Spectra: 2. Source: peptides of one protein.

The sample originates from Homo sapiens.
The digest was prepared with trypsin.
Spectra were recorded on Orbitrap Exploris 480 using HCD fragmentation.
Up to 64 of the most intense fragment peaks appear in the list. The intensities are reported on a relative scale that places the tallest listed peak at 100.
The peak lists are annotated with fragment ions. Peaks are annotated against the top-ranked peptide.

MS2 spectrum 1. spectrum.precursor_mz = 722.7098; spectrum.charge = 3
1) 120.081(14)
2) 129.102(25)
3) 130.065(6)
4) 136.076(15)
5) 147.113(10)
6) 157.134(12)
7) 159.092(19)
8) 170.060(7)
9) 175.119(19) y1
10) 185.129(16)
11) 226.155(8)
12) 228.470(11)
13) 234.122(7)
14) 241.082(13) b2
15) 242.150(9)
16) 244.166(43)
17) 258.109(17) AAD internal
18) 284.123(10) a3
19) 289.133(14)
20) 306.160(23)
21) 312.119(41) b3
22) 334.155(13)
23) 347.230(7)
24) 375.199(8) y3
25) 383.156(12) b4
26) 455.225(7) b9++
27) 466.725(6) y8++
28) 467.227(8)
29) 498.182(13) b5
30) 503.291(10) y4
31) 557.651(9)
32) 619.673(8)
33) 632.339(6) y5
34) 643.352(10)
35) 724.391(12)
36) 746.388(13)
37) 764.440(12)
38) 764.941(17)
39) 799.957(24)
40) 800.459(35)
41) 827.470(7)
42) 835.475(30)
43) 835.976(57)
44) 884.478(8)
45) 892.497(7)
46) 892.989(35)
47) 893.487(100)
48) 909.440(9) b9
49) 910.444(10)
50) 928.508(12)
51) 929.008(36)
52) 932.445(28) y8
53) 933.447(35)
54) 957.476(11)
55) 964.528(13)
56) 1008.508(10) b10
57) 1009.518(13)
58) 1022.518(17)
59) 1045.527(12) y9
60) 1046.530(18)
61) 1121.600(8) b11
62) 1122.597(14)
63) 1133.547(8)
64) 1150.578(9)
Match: [Gln->pyro-Glu]-QEAADAALRVLIGENEKAER
P(correct): 99%

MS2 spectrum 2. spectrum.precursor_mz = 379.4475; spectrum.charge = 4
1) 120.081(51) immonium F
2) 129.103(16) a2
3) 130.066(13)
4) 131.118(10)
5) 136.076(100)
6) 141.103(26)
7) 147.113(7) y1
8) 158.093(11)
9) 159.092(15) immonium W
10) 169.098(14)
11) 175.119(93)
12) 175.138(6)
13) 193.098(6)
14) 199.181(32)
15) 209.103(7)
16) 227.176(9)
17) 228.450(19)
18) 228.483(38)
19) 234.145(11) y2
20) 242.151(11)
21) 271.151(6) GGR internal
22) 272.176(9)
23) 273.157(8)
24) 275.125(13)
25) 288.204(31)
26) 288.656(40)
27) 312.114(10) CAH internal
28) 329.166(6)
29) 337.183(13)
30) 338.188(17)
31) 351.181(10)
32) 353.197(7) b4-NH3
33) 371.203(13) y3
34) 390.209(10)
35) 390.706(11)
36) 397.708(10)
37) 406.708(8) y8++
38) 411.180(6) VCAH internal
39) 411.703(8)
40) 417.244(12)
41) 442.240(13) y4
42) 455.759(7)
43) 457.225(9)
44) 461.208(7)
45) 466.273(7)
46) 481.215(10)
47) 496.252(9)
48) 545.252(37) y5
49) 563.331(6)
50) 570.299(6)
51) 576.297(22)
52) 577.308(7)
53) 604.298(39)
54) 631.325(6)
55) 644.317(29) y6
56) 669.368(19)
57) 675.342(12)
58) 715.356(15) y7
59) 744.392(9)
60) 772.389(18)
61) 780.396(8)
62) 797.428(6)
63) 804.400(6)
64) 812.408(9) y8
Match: VGGRWFPAVCAHSK
P(correct): 99%

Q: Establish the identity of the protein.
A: Double-stranded RNA-specific adenosine deaminase (ADAR, P55265).

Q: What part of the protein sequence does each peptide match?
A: VGGRWFPAVCAHSK (764-777), QEAADAALRVLIGENEKAER (782-801).

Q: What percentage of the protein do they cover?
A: 3% of the protein: 34 of 1226 residues.